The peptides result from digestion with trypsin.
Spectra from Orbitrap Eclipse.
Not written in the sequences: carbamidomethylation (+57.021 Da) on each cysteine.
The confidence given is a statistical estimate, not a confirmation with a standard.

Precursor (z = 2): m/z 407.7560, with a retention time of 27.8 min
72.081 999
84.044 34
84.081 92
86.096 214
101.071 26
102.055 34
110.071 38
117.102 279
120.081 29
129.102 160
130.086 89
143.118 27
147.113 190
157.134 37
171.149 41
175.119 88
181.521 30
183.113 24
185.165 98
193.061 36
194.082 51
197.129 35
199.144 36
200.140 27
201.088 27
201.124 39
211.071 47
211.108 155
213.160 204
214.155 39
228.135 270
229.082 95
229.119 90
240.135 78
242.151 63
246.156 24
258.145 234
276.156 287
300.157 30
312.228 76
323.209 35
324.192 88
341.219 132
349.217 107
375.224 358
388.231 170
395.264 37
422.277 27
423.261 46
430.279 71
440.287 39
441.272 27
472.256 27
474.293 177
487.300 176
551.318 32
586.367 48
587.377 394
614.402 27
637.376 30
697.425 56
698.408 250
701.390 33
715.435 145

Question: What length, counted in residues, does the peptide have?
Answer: It contains 7 residues.

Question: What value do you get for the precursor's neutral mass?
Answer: First m/z − 1.00728, then × 2: 813.497 Da.

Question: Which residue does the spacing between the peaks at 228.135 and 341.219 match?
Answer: The separation is 113.084, consistent with leucine or isoleucine (L/I) at residue mass 113.084.

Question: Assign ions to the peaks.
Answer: 147.113 is y1 | 276.156 is y2 | 375.224 is y3 | 474.293 is y4 | 587.377 is y5 | 715.435 is y6 | 228.135 is b2 | 341.219 is b3 | 440.287 is b4 | 129.102 is y1-H2O | 130.086 is y1-NH3 | 258.145 is y2-H2O | 697.425 is y6-H2O | 698.408 is y6-NH3 | 349.217 is y6-H2O^2+ | 211.108 is b2-NH3 | 323.209 is b3-H2O | 324.192 is b3-NH3 | 422.277 is b4-H2O | 423.261 is b4-NH3 | 200.140 is a2 | 171.149 is int VV-CO | 185.165 is int LV-CO | 199.144 is int VV | 201.124 is int VE-CO | 213.160 is int LV | 214.155 is int QL-CO | 229.119 is int VE | 242.151 is int QL | 312.228 is int LVV | 441.272 is int LVVE | 72.081 is immonium V | 84.044 is immonium E-H2O | 84.081 is immonium K-NH3 | 86.096 is immonium L/I | 101.071 is immonium Q | 102.055 is immonium E

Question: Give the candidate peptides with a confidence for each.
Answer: VQLVVEK (0.99)

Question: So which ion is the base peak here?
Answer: For m/z 72.081, the assignment is immonium V: the immonium ion of valine.

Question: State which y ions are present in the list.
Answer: y1, y2, y3, y4, y5 and y6.

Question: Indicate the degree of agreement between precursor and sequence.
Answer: Calc. m/z 407.7553, error +1.8 ppm.

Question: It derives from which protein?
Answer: Eukaryotic translation initiation factor 3 subunit C (TGME49_294620, S8GL66), residues 319 to 325.